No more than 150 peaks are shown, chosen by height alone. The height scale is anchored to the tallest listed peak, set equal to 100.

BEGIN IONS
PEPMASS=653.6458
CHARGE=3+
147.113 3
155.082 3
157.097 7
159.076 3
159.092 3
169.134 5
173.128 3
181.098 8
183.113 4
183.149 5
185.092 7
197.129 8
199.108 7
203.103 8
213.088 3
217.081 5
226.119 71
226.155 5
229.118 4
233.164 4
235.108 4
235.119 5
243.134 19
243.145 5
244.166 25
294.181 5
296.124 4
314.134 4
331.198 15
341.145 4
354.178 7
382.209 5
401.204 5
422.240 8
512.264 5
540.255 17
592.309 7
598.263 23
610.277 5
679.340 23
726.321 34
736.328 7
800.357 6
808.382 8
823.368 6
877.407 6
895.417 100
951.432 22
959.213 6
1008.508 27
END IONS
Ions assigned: y1 +K 147.113, y2 +P 244.166, y3 +S 331.198, y5 +NF 592.309, y6 +S 679.340, y7 +E 808.382, y8 +S 895.417, y9 +I 1008.508, b3 +AGP 226.119, b4 +Q 354.178, b5 +W 540.255, b7 +AD 726.321, b8 +P 823.368, b9 +Q 951.432, y2-18 226.155, y3-18(2+) 157.097, y8-18 877.407, a5 512.264, GP internal 155.082, SP internal 185.092, DP internal 213.088, SE internal 217.081, FS internal 235.108, DPQ internal 341.145, PQWAD internal 598.263, imm(W) 159.092
Candidate: AGPQWADPQISESNFSPK - high, 99%
Monoisotopic mass: 1957.9170 Da | Explained intensity: 76% | Protein: ADP-ribose pyrophosphatase, mitochondrial (Nudt9, Q8BVU5) | Precursor neutral mass: 1957.916 Da

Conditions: The analysis was done without digesting the sample with a protease. Tandem mass spectra were obtained on Q Exactive.